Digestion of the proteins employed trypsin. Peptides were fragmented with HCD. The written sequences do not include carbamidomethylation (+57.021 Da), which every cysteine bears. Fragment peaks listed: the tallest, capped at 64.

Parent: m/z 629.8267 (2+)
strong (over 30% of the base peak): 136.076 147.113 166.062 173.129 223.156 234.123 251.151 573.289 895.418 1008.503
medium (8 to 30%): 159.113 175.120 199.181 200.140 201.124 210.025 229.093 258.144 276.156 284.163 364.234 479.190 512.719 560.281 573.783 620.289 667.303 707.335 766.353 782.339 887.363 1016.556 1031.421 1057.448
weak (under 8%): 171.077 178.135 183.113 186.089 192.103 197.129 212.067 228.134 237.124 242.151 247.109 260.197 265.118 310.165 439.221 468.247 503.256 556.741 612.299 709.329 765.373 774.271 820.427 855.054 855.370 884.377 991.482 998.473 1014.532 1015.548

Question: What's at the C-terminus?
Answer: Lysine, symbol K.

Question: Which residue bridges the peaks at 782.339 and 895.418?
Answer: The gap is 113.079, which matches leucine or isoleucine (L/I), residue mass 113.084.

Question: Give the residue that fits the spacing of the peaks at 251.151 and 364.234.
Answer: A difference of 113.083 is observed; it matches leucine or isoleucine (L/I), residue mass 113.084.

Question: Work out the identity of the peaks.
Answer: 136.076 immonium Y, 147.113 y1, 223.156 a2, 229.093 NN internal, 251.151 b2, 258.144 y2-H2O, 276.156 y2, 364.234 b3, 439.221 y3, 573.289 y9++, 667.303 y5, 782.339 y6, 820.427 b7, 895.418 y7, 991.482 y8-NH3, 1008.503 y8

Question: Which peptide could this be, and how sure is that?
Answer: IHILDNNYEK, confident, 99%

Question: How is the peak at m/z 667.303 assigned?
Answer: The signal at m/z 667.303 is annotated y5: the last 5 residues (NNYEK), charge 1+.

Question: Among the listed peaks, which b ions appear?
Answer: b2, b3 and b7.